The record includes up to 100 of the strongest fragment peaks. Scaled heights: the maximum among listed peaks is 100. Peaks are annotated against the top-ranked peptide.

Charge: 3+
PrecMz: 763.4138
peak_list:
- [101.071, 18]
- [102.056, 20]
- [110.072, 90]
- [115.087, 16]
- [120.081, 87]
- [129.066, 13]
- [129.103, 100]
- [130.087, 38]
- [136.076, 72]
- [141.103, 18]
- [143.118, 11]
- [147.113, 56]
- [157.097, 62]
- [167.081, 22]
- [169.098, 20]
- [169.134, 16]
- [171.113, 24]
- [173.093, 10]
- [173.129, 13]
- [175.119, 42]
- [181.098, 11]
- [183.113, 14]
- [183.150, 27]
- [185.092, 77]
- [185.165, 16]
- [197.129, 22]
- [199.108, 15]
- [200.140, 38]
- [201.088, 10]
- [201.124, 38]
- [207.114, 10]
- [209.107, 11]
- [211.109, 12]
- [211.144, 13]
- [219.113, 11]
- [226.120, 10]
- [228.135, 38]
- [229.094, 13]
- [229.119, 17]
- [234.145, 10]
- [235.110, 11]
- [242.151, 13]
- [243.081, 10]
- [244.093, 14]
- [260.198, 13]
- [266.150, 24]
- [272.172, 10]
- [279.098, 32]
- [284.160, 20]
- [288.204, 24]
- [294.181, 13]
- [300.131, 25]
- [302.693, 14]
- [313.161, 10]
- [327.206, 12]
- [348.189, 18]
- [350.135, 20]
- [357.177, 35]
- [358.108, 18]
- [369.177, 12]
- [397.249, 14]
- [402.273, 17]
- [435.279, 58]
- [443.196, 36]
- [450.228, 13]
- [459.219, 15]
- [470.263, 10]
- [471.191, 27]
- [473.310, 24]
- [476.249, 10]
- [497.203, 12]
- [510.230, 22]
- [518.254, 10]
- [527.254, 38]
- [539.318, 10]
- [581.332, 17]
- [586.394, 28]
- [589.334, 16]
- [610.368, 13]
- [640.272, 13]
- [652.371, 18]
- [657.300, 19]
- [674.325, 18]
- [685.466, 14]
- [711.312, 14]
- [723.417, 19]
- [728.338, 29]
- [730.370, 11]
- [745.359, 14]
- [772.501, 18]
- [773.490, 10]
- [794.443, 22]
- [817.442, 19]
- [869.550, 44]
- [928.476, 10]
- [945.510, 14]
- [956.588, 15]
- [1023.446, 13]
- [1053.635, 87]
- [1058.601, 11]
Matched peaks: 120.08 is F immonium; 129.10 is y1-H2O; 130.09 is y1-NH3; 136.08 is Y immonium; 147.11 is y1; 200.14 is a2; 211.11 is b2-NH3; 228.14 is b2; 260.20 is y2; 266.15 is int. VPS-H2O; 284.16 is int. VPS; 300.13 is int. NNA; 327.21 is int. LAAA; 350.14 is int. AYD; 369.18 is int. PSPS; 397.25 is int. LVPS; 402.27 is y4; 435.28 is y9++; 473.31 is y5; 497.20 is int. FAYD; 510.23 is b5-NH3; 527.25 is b5; 539.32 is int. PSVLAA; 581.33 is int. PSPSVL; 586.39 is y6; 657.30 is b6-NH3; 674.33 is b6; 685.47 is y7; 728.34 is b7-NH3; 745.36 is b7; 772.50 is y8; 869.55 is y9; 956.59 is y10; 1023.45 is b9; 1053.64 is y11
Sequence: NLNNAFAYDLVPSPSVLAAALK (0.99)
PTMs: none; Formula: C105H166N26O31; Mass error: -0.7 ppm; Explained intensity: 46%; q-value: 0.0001; Source protein: Cytochrome c oxidase subunit 6, mitochondrial (cox-6, Q01359); Position in protein: 71-92; Organism: Neurospora crassa

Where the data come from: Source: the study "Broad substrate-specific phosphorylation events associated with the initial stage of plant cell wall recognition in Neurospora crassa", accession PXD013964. Sample: Neurospora crassa. Cleavage enzyme: trypsin. Acquisition was done on Q Exactive.